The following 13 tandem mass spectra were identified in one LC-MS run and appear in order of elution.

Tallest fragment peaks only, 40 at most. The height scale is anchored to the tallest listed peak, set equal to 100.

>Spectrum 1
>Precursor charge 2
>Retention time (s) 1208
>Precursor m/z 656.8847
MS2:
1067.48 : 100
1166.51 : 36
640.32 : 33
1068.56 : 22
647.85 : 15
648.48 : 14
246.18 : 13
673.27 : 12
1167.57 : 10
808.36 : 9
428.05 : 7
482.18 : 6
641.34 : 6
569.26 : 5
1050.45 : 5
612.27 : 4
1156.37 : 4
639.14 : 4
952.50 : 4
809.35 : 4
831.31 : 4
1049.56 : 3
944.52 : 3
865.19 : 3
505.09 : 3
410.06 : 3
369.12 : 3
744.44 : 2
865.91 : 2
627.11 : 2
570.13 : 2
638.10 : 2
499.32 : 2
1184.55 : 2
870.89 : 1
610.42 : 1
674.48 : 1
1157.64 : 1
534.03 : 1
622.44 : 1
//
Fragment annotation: 246.18 -> y2 +VK; 505.09 -> y5 +GSD; 673.27 -> y7 +PA; 831.31 -> y9 +SA; 944.52 -> y10 +L; 369.12 -> b3 +RVL; 482.18 -> b4 +L; 569.26 -> b5 +S; 640.32 -> b6 +A; 808.36 -> b8 +PA; 952.50 -> b10 +GS; 1067.48 -> b11 +D; 1166.51 -> b12 +V; 1049.56 -> b11-H2O; 1050.45 -> b11-NH3; 612.27 -> a6; 647.85 -> precursor-H2O²⁺; 648.48 -> precursor-NH3²⁺; 570.13 -> b5 iso1; 641.34 -> b6 iso1; 809.35 -> b8 iso1; 1068.56 -> b11 iso1; 1167.57 -> b12 iso1
First choice: RVLLSAPAGSDVK
Match confidence: 99%

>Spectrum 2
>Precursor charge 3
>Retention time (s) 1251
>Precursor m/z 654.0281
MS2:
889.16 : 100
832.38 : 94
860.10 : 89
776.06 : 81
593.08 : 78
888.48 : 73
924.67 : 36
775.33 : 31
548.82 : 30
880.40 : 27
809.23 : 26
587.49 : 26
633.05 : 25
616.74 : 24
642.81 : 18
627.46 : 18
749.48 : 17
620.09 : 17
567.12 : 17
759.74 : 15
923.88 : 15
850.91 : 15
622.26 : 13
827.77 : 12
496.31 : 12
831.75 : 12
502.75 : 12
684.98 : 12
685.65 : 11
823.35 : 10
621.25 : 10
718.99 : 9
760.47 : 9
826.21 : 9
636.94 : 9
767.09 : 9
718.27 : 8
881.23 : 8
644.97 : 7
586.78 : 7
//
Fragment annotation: 633.05 -> y12²⁺; 775.33 -> y15²⁺ +NNG; 832.38 -> y16²⁺ +L; 888.48 -> y17²⁺ +L; 593.08 -> y17³⁺; 586.78 -> y17-H2O³⁺
First choice: IALLNNGSEATKGSELSKK
Match confidence: 90%

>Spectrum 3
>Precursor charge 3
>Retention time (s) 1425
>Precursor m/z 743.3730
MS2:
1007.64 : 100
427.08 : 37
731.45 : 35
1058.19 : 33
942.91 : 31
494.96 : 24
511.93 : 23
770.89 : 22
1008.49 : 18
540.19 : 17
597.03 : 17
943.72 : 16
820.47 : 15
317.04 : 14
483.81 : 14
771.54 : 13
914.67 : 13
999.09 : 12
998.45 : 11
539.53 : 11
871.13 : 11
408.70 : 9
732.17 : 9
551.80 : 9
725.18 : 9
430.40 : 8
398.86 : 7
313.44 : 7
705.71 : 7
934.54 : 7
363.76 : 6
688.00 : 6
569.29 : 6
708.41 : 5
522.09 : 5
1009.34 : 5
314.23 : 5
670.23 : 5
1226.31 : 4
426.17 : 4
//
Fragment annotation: 820.47 -> y7; 770.89 -> y14²⁺; 871.13 -> y16²⁺ +TV; 914.67 -> y17²⁺ +S; 942.91 -> y18²⁺ +G; 1007.64 -> y19²⁺ +E; 1058.19 -> y20²⁺ +T; 705.71 -> y20³⁺; 998.45 -> y19-H2O²⁺; 670.23 -> b7-H2O
First choice: ITEGSTVSINYVSGSSDRVEK
Match confidence: 90%

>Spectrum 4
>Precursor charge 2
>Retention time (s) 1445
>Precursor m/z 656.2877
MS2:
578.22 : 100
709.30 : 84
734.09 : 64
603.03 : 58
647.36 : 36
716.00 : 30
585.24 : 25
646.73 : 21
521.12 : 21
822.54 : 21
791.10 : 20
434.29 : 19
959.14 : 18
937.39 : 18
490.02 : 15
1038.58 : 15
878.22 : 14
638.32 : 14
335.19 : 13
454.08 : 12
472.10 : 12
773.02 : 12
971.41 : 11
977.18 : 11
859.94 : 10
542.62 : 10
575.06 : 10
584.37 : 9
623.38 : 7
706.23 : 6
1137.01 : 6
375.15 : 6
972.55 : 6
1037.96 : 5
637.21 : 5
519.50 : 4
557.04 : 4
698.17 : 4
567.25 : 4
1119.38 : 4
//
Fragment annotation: 335.19 -> y2 +C[+57.0215]R; 434.29 -> y3 +V; 521.12 -> y4 +S; 578.22 -> y5 +G; 709.30 -> y6 +M; 822.54 -> y7 +I; 937.39 -> y8 +D; 1038.58 -> y9 +T; 584.37 -> y10²⁺ +E; 375.15 -> b4; 490.02 -> b5 +D; 603.03 -> b6 +I; 734.09 -> b7 +M; 791.10 -> b8 +G; 878.22 -> b9 +S; 977.18 -> b10 +V; 472.10 -> b5-H2O; 585.24 -> b6-H2O; 1119.38 -> b11-H2O; 706.23 -> a7; 647.36 -> precursor-H2O²⁺
First choice: SGETDIMGSVC[+57.0215]R
Match confidence: 99%

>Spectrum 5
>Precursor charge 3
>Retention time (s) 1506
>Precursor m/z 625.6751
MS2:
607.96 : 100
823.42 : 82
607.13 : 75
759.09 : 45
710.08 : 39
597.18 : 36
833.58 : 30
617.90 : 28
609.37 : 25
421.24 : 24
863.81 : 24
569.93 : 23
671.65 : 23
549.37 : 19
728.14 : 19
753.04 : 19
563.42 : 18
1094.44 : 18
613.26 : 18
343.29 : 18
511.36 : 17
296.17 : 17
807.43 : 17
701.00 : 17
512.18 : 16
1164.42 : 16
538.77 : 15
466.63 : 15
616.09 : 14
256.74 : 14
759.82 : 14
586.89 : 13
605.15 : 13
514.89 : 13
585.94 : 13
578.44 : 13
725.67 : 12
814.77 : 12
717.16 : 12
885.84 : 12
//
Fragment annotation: 833.58 -> y7; 617.90 -> y10²⁺ +WQS; 710.08 -> y12²⁺ +AL; 759.09 -> y13²⁺ +V; 823.42 -> y14²⁺ +K; 549.37 -> y14³⁺; 701.00 -> y12-H2O²⁺; 511.36 -> b5-NH3; 563.42 -> b10-H2O²⁺
First choice: TQKVALWQSTIDSNKR
Match confidence: 90%

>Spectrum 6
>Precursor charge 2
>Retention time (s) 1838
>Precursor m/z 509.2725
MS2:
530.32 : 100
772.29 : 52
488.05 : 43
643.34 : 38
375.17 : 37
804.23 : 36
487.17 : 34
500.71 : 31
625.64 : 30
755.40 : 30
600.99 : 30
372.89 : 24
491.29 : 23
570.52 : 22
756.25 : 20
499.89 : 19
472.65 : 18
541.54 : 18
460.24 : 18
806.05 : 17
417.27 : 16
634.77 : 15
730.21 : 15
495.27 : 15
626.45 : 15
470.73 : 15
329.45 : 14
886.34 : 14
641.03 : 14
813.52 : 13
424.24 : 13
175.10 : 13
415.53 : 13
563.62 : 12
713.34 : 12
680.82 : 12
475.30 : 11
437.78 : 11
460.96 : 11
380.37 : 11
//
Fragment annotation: 175.10 -> y1 +R; 417.27 -> y3 +EL; 530.32 -> y4 +I; 643.34 -> y5 +I; 772.29 -> y6 +E; 886.34 -> y7 +N; 375.17 -> b3 +MNE; 488.05 -> b4 +I; 730.21 -> b6 +IE; 755.40 -> y6-NH3; 713.34 -> b6-NH3
First choice: MNEIIELR
Match confidence: 99%

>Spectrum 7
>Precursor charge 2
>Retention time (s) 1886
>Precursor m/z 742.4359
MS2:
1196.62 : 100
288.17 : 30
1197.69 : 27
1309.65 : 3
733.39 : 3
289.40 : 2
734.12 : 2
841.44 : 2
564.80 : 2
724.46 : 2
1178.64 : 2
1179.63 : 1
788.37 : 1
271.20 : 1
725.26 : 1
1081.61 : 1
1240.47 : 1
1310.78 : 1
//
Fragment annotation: 288.17 -> y2 +IR; 1081.61 -> b10; 1196.62 -> b11 +D; 1309.65 -> b12 +I; 1178.64 -> b11-H2O; 733.39 -> precursor-H2O²⁺; 734.12 -> precursor-NH3²⁺; 1197.69 -> b11 iso1; 1310.78 -> b12 iso1
First choice: ILEAIRQSGLDIR
Match confidence: 90%

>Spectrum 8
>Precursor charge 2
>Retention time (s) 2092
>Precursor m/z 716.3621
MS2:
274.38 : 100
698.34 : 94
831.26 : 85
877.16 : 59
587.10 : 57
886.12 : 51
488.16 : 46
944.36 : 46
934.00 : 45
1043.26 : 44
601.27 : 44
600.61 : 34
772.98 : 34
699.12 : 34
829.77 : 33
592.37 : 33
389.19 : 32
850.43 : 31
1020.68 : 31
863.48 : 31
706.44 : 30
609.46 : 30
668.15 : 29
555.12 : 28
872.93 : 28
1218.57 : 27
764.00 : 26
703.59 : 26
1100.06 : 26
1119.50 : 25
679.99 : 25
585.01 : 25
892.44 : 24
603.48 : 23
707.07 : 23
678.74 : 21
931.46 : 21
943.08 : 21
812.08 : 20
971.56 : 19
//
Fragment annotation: 555.12 -> y5; 668.15 -> y6 +L; 831.26 -> y7 +Y; 944.36 -> y8 +L; 1043.26 -> y9 +V; 389.19 -> b3 +MEQ; 488.16 -> b4 +V; 601.27 -> b5 +L; 764.00 -> b6 +Y; 877.16 -> b7 +L; 707.07 -> precursor-H2O²⁺
First choice: MEQVLYLGSYTK
Match confidence: 99%

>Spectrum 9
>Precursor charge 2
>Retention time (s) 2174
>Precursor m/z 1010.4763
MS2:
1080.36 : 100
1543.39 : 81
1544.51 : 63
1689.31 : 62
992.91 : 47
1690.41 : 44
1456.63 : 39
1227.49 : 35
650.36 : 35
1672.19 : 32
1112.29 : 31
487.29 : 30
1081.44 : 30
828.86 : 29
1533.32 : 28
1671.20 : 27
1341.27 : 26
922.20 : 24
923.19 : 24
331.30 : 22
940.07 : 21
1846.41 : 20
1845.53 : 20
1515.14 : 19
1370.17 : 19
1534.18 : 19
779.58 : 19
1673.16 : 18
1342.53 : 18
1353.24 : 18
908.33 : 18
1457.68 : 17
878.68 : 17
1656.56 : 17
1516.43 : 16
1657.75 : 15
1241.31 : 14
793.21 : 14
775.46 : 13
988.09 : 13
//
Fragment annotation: 487.29 -> y5; 650.36 -> y6 +Y; 908.33 -> y8 +EE; 1080.36 -> y10 +GD; 1227.49 -> y11 +F; 1341.27 -> y12 +N; 1456.63 -> y13 +D; 1543.39 -> y14 +S; 1656.56 -> y15 +L; 828.86 -> y15²⁺; 878.68 -> y16²⁺ +V; 793.21 -> b7; 940.07 -> b8 +F; 1112.29 -> b10 +GD; 1241.31 -> b11 +E; 1370.17 -> b12 +E; 1533.32 -> b13 +Y; 1689.31 -> b15 +GV; 1845.53 -> b17 +GV; 922.20 -> b8-H2O; 1353.24 -> b12-NH3; 1516.43 -> b13-NH3; 1081.44 -> y10 iso1; 1457.68 -> y13 iso1; 1534.18 -> b13 iso1; 1544.51 -> y14 iso1; 1657.75 -> y15 iso1; 1690.41 -> b15 iso1; 1846.41 -> b17 iso1
First choice: YTVLSDNFGDEEYGVGVR
Match confidence: 99%

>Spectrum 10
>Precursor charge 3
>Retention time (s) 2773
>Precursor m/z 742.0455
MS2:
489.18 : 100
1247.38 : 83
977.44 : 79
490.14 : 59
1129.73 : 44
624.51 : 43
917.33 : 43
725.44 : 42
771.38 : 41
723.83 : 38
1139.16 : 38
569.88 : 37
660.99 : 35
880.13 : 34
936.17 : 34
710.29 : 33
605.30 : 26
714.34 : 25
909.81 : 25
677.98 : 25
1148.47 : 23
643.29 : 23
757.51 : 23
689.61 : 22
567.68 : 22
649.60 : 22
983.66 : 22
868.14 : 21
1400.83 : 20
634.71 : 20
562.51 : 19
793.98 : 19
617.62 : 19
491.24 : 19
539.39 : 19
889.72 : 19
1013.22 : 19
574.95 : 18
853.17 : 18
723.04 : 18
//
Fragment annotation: 710.29 -> y6; 977.44 -> y9 +PGI; 489.18 -> y9²⁺; 643.29 -> b6; 771.38 -> b7 +K; 1148.47 -> b10 +DFD; 574.95 -> b10²⁺; 624.51 -> b11²⁺ +V; 868.14 -> b16²⁺; 917.33 -> b17²⁺ +V
First choice: TLDEALKDFDVPGIYGVDTR
Match confidence: 90%

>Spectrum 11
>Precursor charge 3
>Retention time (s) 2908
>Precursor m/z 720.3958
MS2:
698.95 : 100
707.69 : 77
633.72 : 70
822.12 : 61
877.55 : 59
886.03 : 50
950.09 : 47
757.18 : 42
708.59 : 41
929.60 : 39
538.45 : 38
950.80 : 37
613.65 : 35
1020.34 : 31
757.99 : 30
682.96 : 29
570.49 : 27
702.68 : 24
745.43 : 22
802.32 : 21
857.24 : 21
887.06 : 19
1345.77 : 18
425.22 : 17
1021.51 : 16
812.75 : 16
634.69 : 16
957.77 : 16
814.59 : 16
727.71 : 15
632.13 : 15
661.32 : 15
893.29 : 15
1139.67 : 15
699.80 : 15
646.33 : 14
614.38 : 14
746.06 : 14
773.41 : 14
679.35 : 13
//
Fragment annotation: 425.22 -> y3 +HIR; 538.45 -> y4 +I; 814.59 -> y6 +YL; 929.60 -> y7 +D; 1139.67 -> y9 +PI; 570.49 -> y9²⁺; 613.65 -> y10²⁺ +S; 679.35 -> y11²⁺ +M; 707.69 -> y12²⁺ +G; 757.18 -> y13²⁺ +V; 822.12 -> y14²⁺ +E; 886.03 -> y15²⁺ +Q; 950.09 -> y16²⁺ +K; 633.72 -> y16³⁺; 682.96 -> y17³⁺ +F; 646.33 -> b5; 745.43 -> b6 +V; 1020.34 -> b9 +GMS; 1345.77 -> b12 +PID; 746.06 -> b13-H2O²⁺; 802.32 -> b7 or b14-H2O²⁺; 1021.51 -> b9 iso1
First choice: IFKQEVGMSPIDYLIHIR
Match confidence: 99%

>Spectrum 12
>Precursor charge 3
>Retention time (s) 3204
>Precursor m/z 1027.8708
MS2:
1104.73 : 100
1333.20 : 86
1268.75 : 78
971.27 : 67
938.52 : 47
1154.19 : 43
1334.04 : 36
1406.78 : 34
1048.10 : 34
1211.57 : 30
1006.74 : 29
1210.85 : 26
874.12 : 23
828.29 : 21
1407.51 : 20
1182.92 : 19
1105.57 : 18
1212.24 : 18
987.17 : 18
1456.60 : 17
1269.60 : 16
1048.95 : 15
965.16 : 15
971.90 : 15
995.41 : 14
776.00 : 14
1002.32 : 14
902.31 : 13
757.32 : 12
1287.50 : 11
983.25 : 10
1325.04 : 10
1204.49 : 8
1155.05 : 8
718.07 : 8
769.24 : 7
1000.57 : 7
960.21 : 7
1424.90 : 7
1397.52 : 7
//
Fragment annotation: 828.29 -> y7; 1204.49 -> y10 +FTK; 902.31 -> y16²⁺; 983.25 -> y17²⁺ +Y; 1048.10 -> y18²⁺ +E; 1104.73 -> y19²⁺ +I; 1154.19 -> y20²⁺ +V; 1182.92 -> y21²⁺ +G; 1211.57 -> y22²⁺ +G; 1268.75 -> y23²⁺ +D; 1333.20 -> y24²⁺ +E; 1406.78 -> y25²⁺ +M[+15.9949]; 1456.60 -> y26²⁺ +V; 971.27 -> y26³⁺; 718.07 -> b7; 874.12 -> b9 +GV; 987.17 -> b10 +I; 769.24 -> b15²⁺; 1397.52 -> y25-H2O²⁺
First choice: VAVM[+15.9949]EDGGVIEYGSILDIFTKPQNQLTK
Match confidence: 90%

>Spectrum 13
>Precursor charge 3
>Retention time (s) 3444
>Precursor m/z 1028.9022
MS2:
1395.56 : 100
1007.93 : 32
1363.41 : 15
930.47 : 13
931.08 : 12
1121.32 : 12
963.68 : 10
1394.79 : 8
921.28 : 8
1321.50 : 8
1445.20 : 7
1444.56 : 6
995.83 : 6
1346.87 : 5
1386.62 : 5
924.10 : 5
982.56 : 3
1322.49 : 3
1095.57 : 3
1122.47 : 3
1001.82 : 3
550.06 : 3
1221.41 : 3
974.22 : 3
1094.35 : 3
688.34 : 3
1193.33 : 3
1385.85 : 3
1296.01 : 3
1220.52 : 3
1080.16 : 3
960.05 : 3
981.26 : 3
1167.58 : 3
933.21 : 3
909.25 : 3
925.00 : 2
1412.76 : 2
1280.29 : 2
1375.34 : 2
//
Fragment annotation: 550.06 -> y5; 921.28 -> y8 +EEI; 1121.32 -> y10 +TV; 1220.52 -> y11 +V; 1321.50 -> y12 +T; 1167.58 -> y21²⁺; 1296.01 -> y24²⁺ +GSL; 1395.56 -> y26²⁺ +PT; 930.47 -> y26³⁺; 1444.56 -> y27²⁺ +V; 963.68 -> y27³⁺; 981.26 -> b10; 1094.35 -> b11 +L; 982.56 -> b19²⁺; 688.34 -> b14-H2O²⁺; 1122.47 -> y10 iso1; 1322.49 -> y12 iso1
First choice: VPVPTGSLTELVTVLEKTVTVEEINAAM[+15.9949]K
Match confidence: 90%

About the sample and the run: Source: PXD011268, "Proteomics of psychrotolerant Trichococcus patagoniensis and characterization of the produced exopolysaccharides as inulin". The origin of the sample is Trichococcus patagoniensis. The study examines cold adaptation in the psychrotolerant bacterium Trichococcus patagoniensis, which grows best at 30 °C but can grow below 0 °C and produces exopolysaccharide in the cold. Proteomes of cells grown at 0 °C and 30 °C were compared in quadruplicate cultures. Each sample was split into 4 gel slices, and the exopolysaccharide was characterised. Conditions of this sample: strain: DSM 18806T; material: cells; treatment: growth at 30 °C; extract: French press lysate, in-gel tryptic digest; fraction: gel slice c. Enzyme: trypsin. For these measurements the instrument was LTQ Orbitrap and fragmentation was done by CID. Fragment tolerance: 0.5 m/z.